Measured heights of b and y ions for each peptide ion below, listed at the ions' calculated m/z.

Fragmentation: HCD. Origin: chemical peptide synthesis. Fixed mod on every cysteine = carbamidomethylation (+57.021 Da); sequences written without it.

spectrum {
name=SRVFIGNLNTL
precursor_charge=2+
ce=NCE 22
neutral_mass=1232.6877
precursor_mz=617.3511
mz | norm. int. | Ion
:-: | :-: | :-:
551.804 | 100 | b10++
1001.553 | 35 | b9
603.361 | 35 | b5
887.510 | 32 | b8
233.150 | 31 | y2
774.426 | 16 | b7
490.277 | 12 | b4
501.280 | 12 | b9++
347.193 | 11 | y3
631.341 | 10 | y6
444.259 | 7 | b8++
1102.600 | 5 | b10
744.425 | 5 | y7
660.383 | 5 | b6
132.102 | 4 | y1
990.562 | 3 | y9
460.277 | 3 | y4
343.209 | 3 | b3
244.140 | 3 | b2
891.493 | 2 | y8
387.716 | 1 | b7++
574.320 | 1 | y5
}

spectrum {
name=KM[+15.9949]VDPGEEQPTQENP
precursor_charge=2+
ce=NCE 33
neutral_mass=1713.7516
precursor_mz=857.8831
mz | norm. int. | Ion
:-: | :-: | :-:
490.233 | 100 | b4
1030.451 | 98 | b9
116.071 | 44 | y1
230.114 | 42 | y2
902.392 | 34 | b8
773.350 | 32 | b7
685.315 | 22 | y6
375.206 | 20 | b3
743.330 | 13 | b13++
359.156 | 12 | y3
1228.551 | 10 | b11
644.307 | 10 | b6
276.138 | 10 | b2
678.809 | 9 | b12++
614.779 | 7 | b11++
451.700 | 6 | b8++
1225.533 | 5 | y11
1356.610 | 5 | b12
515.729 | 5 | b9++
587.286 | 5 | b5
487.215 | 4 | y4
813.374 | 3 | y7
}

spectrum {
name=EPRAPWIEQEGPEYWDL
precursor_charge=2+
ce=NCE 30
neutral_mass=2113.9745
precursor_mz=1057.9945
mz | norm. int. | Ion
:-: | :-: | :-:
850.457 | 100 | b7
1236.601 | 98 | b10
1293.622 | 79 | b11
1107.558 | 71 | b9
979.500 | 67 | b8
227.103 | 64 | b2
1519.718 | 61 | b13
1682.781 | 50 | b14
454.241 | 50 | b4
433.208 | 42 | y3
934.934 | 31 | b15++
737.373 | 31 | b6
841.894 | 31 | b14++
760.362 | 24 | b13++
383.204 | 24 | b3
879.388 | 19 | y7
822.367 | 18 | y6
695.841 | 15 | b12++
}

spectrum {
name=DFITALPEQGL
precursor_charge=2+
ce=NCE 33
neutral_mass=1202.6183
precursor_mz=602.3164
mz | norm. int. | Ion
:-: | :-: | :-:
543.277 | 100 | y5
263.103 | 47 | b2
132.102 | 43 | y1
189.123 | 26 | y2
317.182 | 26 | y3
548.271 | 22 | b5
376.187 | 18 | b3
656.361 | 15 | y6
477.234 | 10 | b4
661.356 | 10 | b6
446.225 | 3 | y4
828.446 | 2 | y8
}

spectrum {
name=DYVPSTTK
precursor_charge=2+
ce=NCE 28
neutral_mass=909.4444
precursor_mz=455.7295
mz | norm. int. | Ion
:-: | :-: | :-:
533.293 | 100 | y5
279.098 | 59 | b2
632.361 | 34 | y6
147.113 | 12 | y1
378.166 | 5 | b3
267.150 | 4 | y5++
436.240 | 3 | y4
248.160 | 3 | y2
316.684 | 3 | y6++
349.208 | 2 | y3
}

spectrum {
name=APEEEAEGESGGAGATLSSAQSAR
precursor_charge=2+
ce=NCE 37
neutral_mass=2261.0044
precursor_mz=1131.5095
mz | norm. int. | Ion
:-: | :-: | :-:
1320.650 | 100 | y15
1506.714 | 89 | y17
556.225 | 86 | b5
706.348 | 77 | y7
1233.618 | 70 | y14
1048.538 | 69 | y11
298.140 | 54 | b3
427.182 | 53 | b4
169.097 | 52 | b2
175.119 | 49 | y1
920.480 | 45 | y9
619.316 | 42 | y6
1635.757 | 38 | y18
333.188 | 37 | y3
819.432 | 36 | y8
1176.597 | 36 | y13
1119.575 | 29 | y12
532.284 | 28 | y5
627.262 | 27 | b6
461.247 | 25 | y4
1706.794 | 25 | y19
1449.693 | 22 | y16
246.156 | 20 | y2
991.517 | 20 | y10
756.305 | 12 | b7
1835.837 | 7 | y20
813.326 | 6 | b8
942.369 | 5 | b9
1964.879 | 3 | y21
1143.444 | 2 | b12
1029.401 | 1 | b10
}

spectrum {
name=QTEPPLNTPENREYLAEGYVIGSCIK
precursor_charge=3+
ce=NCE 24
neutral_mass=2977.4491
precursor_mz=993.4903
mz | norm. int. | Ion
:-: | :-: | :-:
1310.657 | 100 | y23++
1049.517 | 35 | y18++
1100.041 | 24 | y19++
1262.131 | 23 | y22++
1157.063 | 16 | y20++
230.114 | 16 | b2
564.281 | 16 | y5
996.518 | 15 | y9
1375.179 | 15 | y24++
359.156 | 15 | b3
677.365 | 14 | y6
1213.605 | 11 | y21++
1196.598 | 10 | y11
666.346 | 8 | b6
776.433 | 7 | y7
470.252 | 6 | y8++
147.113 | 5 | y1
}

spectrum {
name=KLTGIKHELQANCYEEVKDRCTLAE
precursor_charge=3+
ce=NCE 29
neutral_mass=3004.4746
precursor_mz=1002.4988
mz | norm. int. | Ion
:-: | :-: | :-:
1183.031 | 100 | y19++
992.483 | 68 | y8
957.973 | 65 | b16++
893.451 | 61 | b15++
747.398 | 59 | b13++
513.340 | 58 | b5
864.388 | 58 | y7
749.361 | 57 | y6
1007.507 | 56 | b17++
667.383 | 49 | b12++
1091.551 | 47 | y9
828.930 | 47 | b14++
1220.594 | 41 | y10
641.434 | 35 | b6
610.362 | 31 | b11++
1114.502 | 29 | y18++
1129.068 | 28 | b19++
1020.620 | 27 | b9
574.843 | 25 | b10++
1349.637 | 25 | y11
1382.655 | 23 | y23++
1247.078 | 23 | y20++
836.869 | 22 | y13++
675.322 | 22 | y11++
907.536 | 19 | b8
219.098 | 18 | y2
756.854 | 18 | y12++
1219.716 | 18 | b11
148.060 | 18 | y1
610.801 | 16 | y10++
343.234 | 15 | b3
454.272 | 14 | b8++
}